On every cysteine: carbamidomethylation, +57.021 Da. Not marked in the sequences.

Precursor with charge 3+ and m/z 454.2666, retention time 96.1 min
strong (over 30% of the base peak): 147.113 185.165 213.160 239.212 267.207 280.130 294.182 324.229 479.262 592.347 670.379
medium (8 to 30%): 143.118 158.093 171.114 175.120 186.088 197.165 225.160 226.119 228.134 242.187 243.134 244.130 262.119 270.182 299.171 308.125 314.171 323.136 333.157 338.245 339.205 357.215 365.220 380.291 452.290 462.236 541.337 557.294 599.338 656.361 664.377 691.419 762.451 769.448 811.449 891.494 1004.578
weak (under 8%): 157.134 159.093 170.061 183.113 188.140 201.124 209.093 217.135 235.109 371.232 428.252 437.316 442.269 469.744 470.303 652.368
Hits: {"LDKLEAVINAFK": 0.98}
Theoretical neutral mass: 1359.7762 Da
Share of listed intensity explained: 37%
Cleavages seen: 9 of 11
Taxon: Bombyx mori
Precursor neutral mass: 1359.778 Da
Residues whose order the peaks leave open: L1-K3
Assigned peaks: y1 at 147.11; y2 at 294.18; y3 at 365.22; y3++ at 183.11; y4 at 479.26; y5 at 592.35; y6 at 691.42; y7 at 762.45; y8 at 891.49; y9 at 1004.58; b3 at 357.22; b4 at 470.30; b5 at 599.34; b6 at 670.38; b7 at 769.45; y4-NH3 at 462.24; b3-H2O at 339.21; b4-H2O at 452.29; b6-H2O at 652.37; a2 at 201.12; int INA at 299.17; int LEA at 314.17; int NAF at 333.16; int KLE at 371.23; int KLEA at 442.27

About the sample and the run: Derived from Bombyx mori. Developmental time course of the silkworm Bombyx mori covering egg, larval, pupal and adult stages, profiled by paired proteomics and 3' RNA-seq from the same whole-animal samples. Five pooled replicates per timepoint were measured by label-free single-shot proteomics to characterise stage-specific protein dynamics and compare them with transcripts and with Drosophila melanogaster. The enzyme used for digestion was trypsin. Run on Orbitrap Exploris 480, fragmented with HCD.